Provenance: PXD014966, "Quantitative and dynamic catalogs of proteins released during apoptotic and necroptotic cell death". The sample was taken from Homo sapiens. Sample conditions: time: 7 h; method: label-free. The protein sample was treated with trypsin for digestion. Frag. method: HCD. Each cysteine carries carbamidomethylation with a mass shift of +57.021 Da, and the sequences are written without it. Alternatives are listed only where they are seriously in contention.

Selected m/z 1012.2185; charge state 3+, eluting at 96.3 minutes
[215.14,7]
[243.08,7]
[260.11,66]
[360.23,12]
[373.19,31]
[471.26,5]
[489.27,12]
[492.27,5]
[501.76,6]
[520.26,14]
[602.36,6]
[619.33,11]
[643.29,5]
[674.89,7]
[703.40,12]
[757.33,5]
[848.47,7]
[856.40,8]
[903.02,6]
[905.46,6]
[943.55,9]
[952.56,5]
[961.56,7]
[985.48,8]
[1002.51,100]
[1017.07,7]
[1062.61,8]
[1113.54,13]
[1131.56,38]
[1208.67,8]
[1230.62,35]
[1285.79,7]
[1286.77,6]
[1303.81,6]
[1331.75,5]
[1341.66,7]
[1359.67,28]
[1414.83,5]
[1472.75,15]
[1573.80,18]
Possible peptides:
1. MQIFVKTLTGKTITLEVEPSDTIENVK [0.99]
Mods: none; Molecular formula: C135H228N32O44S; Error: +0.9 ppm; Share of listed intensity explained: 92%; Bond coverage: 18 of 26
Annotated peaks:
215.14,int TL
243.08,b2-17
260.11,b2
360.23,y3
373.19,b3
471.26,y4-18
489.27,y4
492.27,a4
501.76,y9^2+
520.26,b4
619.33,b5
643.29,int PSDTIE
674.89,b12^2+
703.40,y6
848.47,b7
903.02,b16^2+
905.46,y8
943.55,b8-18
952.56,b17^2+
961.56,b8
985.48,y9-17
1002.51,y9
1017.07,b18^2+
1062.61,b9
1113.54,y10-18
1131.56,y10
1208.67,y22^2+
1230.62,y11
1331.75,y24^2+
1341.66,y12-18
1359.67,y12
1472.75,y13
1573.80,y14